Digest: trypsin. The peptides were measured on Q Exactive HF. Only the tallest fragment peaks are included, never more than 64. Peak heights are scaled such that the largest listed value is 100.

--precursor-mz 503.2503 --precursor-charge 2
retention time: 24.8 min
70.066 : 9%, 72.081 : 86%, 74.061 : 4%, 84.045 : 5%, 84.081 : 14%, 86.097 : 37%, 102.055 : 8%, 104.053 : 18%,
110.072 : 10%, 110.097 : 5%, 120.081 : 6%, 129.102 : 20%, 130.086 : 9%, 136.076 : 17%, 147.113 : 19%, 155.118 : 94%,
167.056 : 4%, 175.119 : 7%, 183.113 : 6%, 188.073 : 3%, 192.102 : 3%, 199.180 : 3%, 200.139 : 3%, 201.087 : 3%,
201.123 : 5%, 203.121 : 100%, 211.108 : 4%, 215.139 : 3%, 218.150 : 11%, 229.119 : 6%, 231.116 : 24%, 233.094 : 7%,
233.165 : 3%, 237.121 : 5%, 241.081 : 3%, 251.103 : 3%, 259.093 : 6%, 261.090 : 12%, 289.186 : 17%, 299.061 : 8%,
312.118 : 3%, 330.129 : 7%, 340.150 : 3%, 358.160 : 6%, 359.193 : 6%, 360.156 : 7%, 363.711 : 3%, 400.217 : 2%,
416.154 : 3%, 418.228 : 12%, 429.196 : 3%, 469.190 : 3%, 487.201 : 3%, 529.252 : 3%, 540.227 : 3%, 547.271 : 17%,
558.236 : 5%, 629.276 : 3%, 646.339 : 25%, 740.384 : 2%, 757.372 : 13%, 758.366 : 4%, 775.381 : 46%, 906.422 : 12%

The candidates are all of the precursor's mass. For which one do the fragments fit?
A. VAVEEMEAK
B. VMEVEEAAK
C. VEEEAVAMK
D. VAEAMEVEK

Option: B; peptide: VMEVEEAAK. Matched b and y ion counts: 3 for A, 10 for B, 6 for C and 2 for D.

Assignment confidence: 0.99
Assigned peaks: y1 (147.113), y2 (218.150), y3 (289.186), y4 (418.228), y5 (547.271), y6 (646.339), y7 (775.381), y8 (906.422), b2 (231.116), b3 (360.156), y1-H2O (129.102), y1-NH3 (130.086), y2-H2O (200.139), y2-NH3 (201.123), y4-H2O (400.217), y7-H2O (757.372), a2 (203.121), internal EA (201.087), internal EV-H2O (211.108), internal EV (229.119), internal ME-CO (233.094), internal EE-H2O (241.081), internal EE (259.093), internal ME (261.090), internal EEA-H2O (312.118), internal EEA (330.129), internal EVE-H2O (340.150), internal EVE (358.160), internal VEEA (429.196), internal EVEE (487.201), imm V (72.081), imm E-H2O (84.045), imm K-NH3 (84.081), imm E (102.055), imm M (104.053)